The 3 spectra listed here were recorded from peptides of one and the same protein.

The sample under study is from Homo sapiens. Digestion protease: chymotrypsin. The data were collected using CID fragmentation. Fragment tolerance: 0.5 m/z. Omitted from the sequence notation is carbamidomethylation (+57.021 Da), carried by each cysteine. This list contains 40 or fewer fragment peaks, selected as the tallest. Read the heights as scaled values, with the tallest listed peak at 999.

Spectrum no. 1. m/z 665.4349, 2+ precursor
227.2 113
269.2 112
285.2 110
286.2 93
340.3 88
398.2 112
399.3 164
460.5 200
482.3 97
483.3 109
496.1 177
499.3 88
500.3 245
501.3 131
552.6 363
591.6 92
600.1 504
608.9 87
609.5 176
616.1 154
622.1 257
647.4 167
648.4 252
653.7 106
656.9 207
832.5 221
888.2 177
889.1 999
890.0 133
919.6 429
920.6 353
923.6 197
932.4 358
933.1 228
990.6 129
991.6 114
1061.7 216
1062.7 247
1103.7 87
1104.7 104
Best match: IIIAPVNKVIHL [high]
Explained peaks: b2 = 227.2; y2 = 269.2; b3 = 340.3; y8^2+ = 460.5; y9^2+ = 496.1; y10^2+ = 552.6; b11^2+ = 600.1; y11^2+ = 608.9; y5 = 609.5; b8-17 = 832.5; y8 = 919.6; y9 = 990.6; b10 = 1061.7; y10 = 1103.7

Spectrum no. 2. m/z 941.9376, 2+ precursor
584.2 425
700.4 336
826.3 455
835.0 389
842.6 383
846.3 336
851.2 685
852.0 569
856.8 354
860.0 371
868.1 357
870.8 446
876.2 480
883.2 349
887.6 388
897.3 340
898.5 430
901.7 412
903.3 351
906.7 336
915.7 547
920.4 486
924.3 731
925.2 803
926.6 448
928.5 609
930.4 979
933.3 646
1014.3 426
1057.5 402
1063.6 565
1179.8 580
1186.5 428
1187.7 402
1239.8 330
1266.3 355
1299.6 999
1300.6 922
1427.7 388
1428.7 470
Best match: GRILEMDIEEIQNCY [high]
Explained peaks: y4 = 584.2; b6 = 700.4; y6 = 826.3; b8 = 928.5; b9 = 1057.5; b10 = 1186.5; b10 iso1 = 1187.7; b11 = 1299.6; b11 iso1 = 1300.6; b12 = 1427.7

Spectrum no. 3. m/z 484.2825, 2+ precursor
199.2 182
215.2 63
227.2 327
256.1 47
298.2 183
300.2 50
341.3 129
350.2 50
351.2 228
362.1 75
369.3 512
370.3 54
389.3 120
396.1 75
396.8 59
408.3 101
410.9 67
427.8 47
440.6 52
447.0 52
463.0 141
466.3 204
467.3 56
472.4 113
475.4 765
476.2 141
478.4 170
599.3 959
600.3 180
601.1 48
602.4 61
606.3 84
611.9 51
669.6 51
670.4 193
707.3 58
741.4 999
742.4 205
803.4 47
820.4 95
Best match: ILAAPPETR [high]
Explained peaks: a2 = 199.2; b2 = 227.2; b3 = 298.2; y5^2+ = 300.2; a4 = 341.3; b4-18 = 351.2; b4 = 369.3; b4 iso1 = 370.3; y8^2+ = 427.8; b5 = 466.3; b5 iso1 = 467.3; parent-18^2+ = 475.4; y5 = 599.3; y5 iso1 = 600.3; y6 = 670.4; y7 = 741.4; y7 iso1 = 742.4

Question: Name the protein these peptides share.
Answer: Cubilin (CUBN, O60494).